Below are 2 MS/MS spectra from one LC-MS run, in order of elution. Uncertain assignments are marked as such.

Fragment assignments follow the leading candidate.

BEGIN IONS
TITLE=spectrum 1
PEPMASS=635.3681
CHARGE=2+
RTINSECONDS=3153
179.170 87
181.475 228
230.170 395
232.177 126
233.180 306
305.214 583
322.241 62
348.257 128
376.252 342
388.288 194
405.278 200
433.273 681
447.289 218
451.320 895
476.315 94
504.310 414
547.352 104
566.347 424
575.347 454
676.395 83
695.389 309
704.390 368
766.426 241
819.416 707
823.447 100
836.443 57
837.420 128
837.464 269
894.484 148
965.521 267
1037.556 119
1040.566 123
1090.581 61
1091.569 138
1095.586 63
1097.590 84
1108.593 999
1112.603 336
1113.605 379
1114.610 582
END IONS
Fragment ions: none made
Sequence: no confident match

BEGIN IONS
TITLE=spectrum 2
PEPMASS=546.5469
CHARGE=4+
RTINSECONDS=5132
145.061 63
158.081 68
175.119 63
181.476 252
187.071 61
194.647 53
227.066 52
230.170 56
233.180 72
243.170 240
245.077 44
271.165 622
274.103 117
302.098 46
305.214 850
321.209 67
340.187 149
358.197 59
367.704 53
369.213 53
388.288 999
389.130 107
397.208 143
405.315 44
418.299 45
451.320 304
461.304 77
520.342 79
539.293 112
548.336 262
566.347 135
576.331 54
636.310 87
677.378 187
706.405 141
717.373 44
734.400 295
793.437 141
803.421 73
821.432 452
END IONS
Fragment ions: none made
Sequence: unknown

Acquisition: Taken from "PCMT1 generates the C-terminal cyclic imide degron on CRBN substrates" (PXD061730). The study's record names Homo sapiens and Mus musculus. The study tests whether the enzyme PCMT1 forms the C-terminal cyclic imide degron recognised by cereblon (CRBN), and how PCMT1 and CRBN regulate substrates such as GLUL and PPA1. The deposited runs are high-pH fractions of one TMT-multiplexed proteome of hippocampus from wild-type and Crbn knockout mice, with 4 mice per genotype. The sample: run type: fraction series; material: hippocampus; tmt channels: wild type and Crbn knockout mice (4 each); fraction: 10. Proteins were subjected to digestion with trypsin. Fragmentation: HCD; instrument: Orbitrap Eclipse.